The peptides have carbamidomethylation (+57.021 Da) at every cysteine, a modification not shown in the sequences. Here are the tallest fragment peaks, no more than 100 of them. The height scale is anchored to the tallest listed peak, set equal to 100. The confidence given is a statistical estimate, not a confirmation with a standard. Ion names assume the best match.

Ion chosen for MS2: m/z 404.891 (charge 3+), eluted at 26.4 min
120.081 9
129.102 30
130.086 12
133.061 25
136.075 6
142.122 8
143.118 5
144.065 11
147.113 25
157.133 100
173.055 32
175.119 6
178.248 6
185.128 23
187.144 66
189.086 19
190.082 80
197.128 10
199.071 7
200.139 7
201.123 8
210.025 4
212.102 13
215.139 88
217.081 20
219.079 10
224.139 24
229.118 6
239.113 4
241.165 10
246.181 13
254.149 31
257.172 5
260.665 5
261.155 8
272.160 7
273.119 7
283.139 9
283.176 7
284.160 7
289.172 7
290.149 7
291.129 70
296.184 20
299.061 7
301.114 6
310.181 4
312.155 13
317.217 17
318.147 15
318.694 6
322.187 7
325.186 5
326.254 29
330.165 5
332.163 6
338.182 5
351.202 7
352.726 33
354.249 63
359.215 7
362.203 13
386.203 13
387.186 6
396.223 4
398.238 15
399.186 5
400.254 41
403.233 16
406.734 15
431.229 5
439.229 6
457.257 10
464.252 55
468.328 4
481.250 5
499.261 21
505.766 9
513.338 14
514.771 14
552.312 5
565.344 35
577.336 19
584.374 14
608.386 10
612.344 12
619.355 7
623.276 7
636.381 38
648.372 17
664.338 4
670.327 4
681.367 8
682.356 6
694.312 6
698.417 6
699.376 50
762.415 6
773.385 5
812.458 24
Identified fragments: y1 +K = 147.11 | y2 +N = 261.16 | y3 +T = 362.20 | y4 +H = 499.26 | y5 +L = 612.34 | y6 +S = 699.38 | y7 +L = 812.46 | y7^2+ = 406.73 | y8^2+ +T = 457.26 | y9^2+ +D = 514.77 | b2 +AL = 185.13 | y1-18 = 129.10 | y1-17 = 130.09 | y4-18 = 481.25 | y6-18 = 681.37 | y6-17 = 682.36 | y9-18^2+ = 505.77 | a2 = 157.13 | a3 = 272.16 | LDT-18 internal = 312.16 | LDT internal = 330.17 | SLH internal = 338.18 | SLHT internal = 439.23
Shortlist:
1. ALDTLSLHTNK 0.99
PTMs: none
Theoretical neutral mass: 1211.6510 Da
Intensity explained: 25%
Bonds covered: 9 of 10
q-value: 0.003
Cleavage: one end was not made by the enzyme
Residues the ladder does not order: A1-L2

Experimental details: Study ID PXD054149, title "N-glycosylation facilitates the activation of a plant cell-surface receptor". The biological material was derived from Arabidopsis thaliana. Recorded for this sample: material: seedlings, MIK2-HA gel band; genotype: 35S::MIK2-HA overexpression; time: 2 weeks; medium: 1/2 MS plates; extract: anti-HA immunoprecipitation, in-gel trypsin digest. The peptides come from proteins digested with trypsin. Data were collected with HCD fragmentation on Orbitrap Fusion Lumos.